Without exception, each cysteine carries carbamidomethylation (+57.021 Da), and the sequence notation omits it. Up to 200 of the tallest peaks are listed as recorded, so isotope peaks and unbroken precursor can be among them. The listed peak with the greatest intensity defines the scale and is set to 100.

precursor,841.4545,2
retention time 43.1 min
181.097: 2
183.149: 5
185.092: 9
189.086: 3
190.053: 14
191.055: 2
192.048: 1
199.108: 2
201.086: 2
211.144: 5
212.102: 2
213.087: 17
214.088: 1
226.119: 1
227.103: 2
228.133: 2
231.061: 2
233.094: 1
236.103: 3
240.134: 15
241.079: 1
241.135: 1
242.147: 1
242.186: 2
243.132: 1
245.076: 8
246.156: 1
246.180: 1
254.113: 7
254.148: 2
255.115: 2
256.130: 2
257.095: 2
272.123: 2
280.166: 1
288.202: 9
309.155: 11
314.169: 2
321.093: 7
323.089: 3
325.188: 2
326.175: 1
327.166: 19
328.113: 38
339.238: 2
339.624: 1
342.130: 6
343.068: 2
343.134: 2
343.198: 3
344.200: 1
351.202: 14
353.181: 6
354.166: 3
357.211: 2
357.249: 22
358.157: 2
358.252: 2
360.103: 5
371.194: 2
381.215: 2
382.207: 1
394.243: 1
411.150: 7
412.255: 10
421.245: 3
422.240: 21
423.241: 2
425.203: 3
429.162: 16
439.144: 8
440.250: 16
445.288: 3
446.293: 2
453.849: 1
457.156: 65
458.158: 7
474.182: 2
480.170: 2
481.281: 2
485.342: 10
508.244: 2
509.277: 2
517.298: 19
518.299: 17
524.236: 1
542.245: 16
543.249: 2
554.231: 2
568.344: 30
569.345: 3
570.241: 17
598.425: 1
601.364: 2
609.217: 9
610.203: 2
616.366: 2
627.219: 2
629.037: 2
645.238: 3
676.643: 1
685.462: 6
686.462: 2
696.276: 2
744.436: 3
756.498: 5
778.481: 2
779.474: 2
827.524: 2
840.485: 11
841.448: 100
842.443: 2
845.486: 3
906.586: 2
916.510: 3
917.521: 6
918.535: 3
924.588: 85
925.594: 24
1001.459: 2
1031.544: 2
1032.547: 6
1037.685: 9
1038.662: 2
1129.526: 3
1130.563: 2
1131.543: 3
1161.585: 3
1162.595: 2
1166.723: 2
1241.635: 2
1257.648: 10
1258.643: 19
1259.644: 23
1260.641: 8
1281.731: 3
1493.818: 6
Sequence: STPDDEIPAASLKPLK
Confidence: near certain
Mods: none; Elemental formula: C74H124N18O26; Theoretical neutral mass: 1680.8934 Da; Explained intensity: 54%; Cleavages seen: 11 of 15; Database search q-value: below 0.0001; Protein match: Deoxyuridine triphosphatase (LMXM_06_0560, E9AKT5); Species: Leishmania mexicana; Neutral mass: 1680.894 Da
Peak annotations: 189.086 (b2) | 240.134 (int. PAA) | 241.135 (int. PAA+i) | 242.186 (y2-H2O) | 327.166 (int. PAAS) | 328.113 (int. PDD) | 339.238 (y3-H2O) | 343.198 (int. AASL) | 357.249 (y3) | 358.252 (y3+i) | 360.103 (int. DDE) | 429.162 (int. TPDD) | 440.250 (int. PAASL) | 457.156 (int. PDDE) | 458.158 (int. PDDE+i) | 485.342 (y4) | 568.344 (int. PAASLK) | 569.345 (int. PAASLK+i) | 570.241 (int. PDDEI) | 598.425 (y5) | 627.219 (b6-H2O) | 645.238 (b6) | 685.462 (y6) | 686.462 (y6+i) | 756.498 (y7) | 827.524 (y8) | 841.448 (p(2+)) | 906.586 (y9-H2O) | 924.588 (y9) | 925.594 (y9+i) | 1037.685 (y10) | 1166.723 (y11) | 1281.731 (y12) | 1493.818 (y14)

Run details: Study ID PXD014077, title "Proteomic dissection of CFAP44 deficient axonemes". The biological material was derived from Leishmania mexicana MHOM/GT/2001/U1103. Experimental condition: strain: MHOM/GT/2001/U1103 Cas9 T7; material: flagellar skeletons (axonemes) of promastigotes; genotype: parental (Cas9 T7); extract: detergent- and salt-insoluble flagellar skeleton fraction. Peptides were generated by digestion with trypsin. The mass spectrometer used was Q Exactive, with HCD as the fragmentation method.